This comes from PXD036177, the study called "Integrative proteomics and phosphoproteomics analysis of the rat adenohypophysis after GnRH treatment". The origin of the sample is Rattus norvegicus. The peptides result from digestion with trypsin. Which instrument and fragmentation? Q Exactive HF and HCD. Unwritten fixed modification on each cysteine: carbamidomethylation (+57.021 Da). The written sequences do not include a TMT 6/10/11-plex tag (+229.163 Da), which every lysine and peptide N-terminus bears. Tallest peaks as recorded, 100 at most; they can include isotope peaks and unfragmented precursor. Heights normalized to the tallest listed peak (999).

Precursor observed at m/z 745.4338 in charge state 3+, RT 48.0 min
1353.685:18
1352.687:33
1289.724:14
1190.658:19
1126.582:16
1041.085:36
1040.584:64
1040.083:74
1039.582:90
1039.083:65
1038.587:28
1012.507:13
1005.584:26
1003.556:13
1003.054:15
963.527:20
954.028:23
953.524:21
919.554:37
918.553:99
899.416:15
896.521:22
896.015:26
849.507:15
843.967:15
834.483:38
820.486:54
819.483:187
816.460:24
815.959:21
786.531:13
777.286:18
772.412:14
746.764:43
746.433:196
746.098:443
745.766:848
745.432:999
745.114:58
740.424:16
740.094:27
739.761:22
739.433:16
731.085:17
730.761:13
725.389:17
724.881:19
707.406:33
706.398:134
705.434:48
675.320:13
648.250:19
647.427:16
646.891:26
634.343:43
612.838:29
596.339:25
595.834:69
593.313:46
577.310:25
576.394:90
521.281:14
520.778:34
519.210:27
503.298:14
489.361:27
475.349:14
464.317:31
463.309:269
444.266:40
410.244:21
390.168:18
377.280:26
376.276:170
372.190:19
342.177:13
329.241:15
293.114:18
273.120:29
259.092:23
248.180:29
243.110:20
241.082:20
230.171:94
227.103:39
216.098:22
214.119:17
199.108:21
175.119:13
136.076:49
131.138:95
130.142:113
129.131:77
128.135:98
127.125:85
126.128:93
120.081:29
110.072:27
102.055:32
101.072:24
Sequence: no peptide assigned